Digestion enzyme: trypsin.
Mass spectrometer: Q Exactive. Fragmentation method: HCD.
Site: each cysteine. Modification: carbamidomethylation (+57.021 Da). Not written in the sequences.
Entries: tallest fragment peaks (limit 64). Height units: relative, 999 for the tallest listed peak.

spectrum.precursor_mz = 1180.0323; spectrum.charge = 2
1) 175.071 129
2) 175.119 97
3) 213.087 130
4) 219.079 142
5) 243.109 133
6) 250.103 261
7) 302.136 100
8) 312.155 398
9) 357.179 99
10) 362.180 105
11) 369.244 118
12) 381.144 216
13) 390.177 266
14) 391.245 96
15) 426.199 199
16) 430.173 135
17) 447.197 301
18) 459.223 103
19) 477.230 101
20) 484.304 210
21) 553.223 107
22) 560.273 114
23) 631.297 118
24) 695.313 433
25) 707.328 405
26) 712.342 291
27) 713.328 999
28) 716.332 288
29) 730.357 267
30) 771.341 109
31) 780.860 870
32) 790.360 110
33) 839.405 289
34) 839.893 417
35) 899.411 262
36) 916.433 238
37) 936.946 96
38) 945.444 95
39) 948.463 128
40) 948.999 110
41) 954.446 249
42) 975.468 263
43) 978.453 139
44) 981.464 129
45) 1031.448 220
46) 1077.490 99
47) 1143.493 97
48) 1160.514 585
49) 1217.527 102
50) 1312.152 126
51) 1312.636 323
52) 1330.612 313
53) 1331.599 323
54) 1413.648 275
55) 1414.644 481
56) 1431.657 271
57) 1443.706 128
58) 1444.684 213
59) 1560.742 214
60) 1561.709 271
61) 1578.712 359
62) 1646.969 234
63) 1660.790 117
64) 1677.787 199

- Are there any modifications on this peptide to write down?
  Nope.

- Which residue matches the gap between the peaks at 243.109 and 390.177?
  The peaks are 147.068 apart, matching phenylalanine (F) with residue mass 147.068.

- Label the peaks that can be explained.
  250.103 y3 +SSG; 381.144 y4 +M; 553.223 y6 +TA; 243.109 b3 +AGN; 390.177 b4 +F; 447.197 b5 +G; 730.357 b8 +PSV; 916.433 b9 +W; 1031.448 b10 +D; 1160.514 b11 +E; 1217.527 b12 +G; 1330.612 b13 +L; 1431.657 b14 +T; 1578.712 b15 +F; 1677.787 b16 +V; 430.173 b5-NH3; 712.342 b8-H2O; 713.328 b8-NH3; 899.411 b9-NH3; 1413.648 b14-H2O; 1414.644 b14-NH3; 1561.709 b15-NH3; 1660.790 b16-NH3; 362.180 a4; 175.071 int. SS; 219.079 int. MS; 302.136 int. ETA; 477.230 int. TFVE

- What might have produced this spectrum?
  AGNFGPSVWDEGLTFVETAMSSG, probability 99%

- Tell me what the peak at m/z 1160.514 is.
  The ion at m/z 1160.514 is b11, corresponding to the first 11 residues (AGNFGPSVWDE), charge 1+.